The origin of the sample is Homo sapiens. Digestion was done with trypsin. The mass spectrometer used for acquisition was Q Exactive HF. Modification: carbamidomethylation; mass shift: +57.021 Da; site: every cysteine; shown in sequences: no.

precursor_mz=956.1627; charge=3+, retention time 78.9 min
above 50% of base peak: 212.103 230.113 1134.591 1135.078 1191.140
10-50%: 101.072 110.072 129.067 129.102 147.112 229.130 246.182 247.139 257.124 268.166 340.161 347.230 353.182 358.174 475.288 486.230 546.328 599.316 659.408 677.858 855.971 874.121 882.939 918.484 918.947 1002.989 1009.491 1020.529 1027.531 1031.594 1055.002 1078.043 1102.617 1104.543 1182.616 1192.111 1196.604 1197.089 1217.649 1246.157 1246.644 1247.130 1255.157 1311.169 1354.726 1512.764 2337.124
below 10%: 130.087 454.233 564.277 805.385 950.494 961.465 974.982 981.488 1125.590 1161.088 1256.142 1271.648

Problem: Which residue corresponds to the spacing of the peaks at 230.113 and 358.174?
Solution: The difference is 128.061, which corresponds to glutamine (Q), residue mass 128.059.

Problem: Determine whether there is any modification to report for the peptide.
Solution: No, there is none to report.

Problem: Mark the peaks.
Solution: 147.11 y1 +K, 246.18 y2 +V, 347.23 y3 +T, 475.29 y4 +Q, 546.33 y5 +A, 659.41 y6 +L, 1031.59 y9 +LCV, 1102.62 y10 +A, 1217.65 y11 +D, 1354.73 y12 +H, 677.86 y12^2+, 855.97 y15^2+ +RSL, 1020.53 y18^2+ +EAE, 1078.04 y19^2+ +D, 1134.59 y20^2+ +L, 1191.14 y21^2+ +I, 1255.16 y22^2+ +Q, 129.07 b2 +GA, 230.11 b3 +T, 358.17 b4 +Q, 486.23 b5 +Q, 599.32 b6 +I, 1512.76 b14, 882.94 b16^2+ +HD, 974.98 b18^2+ +AL, 1055.00 b19^2+ +C, 1104.54 b20^2+ +V, 1161.09 b21^2+ +L, 1196.60 b22^2+ +A, 1311.17 b24^2+ +QT, 129.10 y1-H2O, 130.09 y1-NH3, 1125.59 y20-H2O^2+, 1182.62 y21-NH3^2+, 1246.16 y22-H2O^2+, 1246.64 y22-NH3^2+, 212.10 b3-H2O, 340.16 b4-H2O, 1009.49 b10-H2O, 101.07 a2, 950.49 precursor-NH3^3+, 229.13 QQ-CO internal, 257.12 QQ internal, 110.07 imm. H

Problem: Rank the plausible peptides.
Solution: GATQQILDEAERSLHDALCVLAQTVK (confidence 0.99)

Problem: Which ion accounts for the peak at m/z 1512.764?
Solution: The identity of the m/z 1512.764 peak is b14: the first 14 residues (GATQQILDEAERSL), charge 1+.